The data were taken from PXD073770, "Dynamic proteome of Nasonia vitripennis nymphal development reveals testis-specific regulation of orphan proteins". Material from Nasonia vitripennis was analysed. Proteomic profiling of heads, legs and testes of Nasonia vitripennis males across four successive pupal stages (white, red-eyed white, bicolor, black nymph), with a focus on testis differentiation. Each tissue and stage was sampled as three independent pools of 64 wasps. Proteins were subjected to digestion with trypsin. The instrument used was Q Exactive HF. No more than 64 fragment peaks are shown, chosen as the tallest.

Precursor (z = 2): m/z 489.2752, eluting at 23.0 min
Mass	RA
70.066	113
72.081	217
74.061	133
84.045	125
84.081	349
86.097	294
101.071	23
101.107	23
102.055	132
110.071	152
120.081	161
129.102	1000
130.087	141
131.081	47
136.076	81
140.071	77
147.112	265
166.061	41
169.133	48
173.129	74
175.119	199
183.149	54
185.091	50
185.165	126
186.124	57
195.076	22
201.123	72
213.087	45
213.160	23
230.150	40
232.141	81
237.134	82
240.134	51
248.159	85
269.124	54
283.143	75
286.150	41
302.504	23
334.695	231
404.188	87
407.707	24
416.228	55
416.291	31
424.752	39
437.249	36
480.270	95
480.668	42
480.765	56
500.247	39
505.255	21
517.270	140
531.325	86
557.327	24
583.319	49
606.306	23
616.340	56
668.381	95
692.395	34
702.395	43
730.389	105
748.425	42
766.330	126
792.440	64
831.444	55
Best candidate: ERPISFTK
Probability: 0.99
Alternatives: none
Modified residues: none; Theoretical neutral mass: 976.5342 Da; Precursor error: +1.7 ppm; Intensity explained: 54%; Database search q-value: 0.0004; Order not fixed by the main ion series: P3-S5
Fragment assignments:
ion	m/z
y1 +K	147.112
y2 +T	248.159
y6	692.395
y7(2+) +R	424.752
b2 +ER	286.150
b5 +PIS	583.319
b6 +F	730.389
y1-H2O	129.102
y1-NH3	130.087
y2-H2O	230.150
b2-NH3	269.124
b4-NH3(2+)	240.134
b7-NH3(2+)	407.707
a1	102.055
a6	702.395
parent-H2O(2+)	480.270
parent-NH3(2+)	480.765
P immonium	70.066
T immonium	74.061
E-H2O immonium	84.045
K-NH3 immonium	84.081
L/I immonium	86.097
K immonium	101.107
F immonium	120.081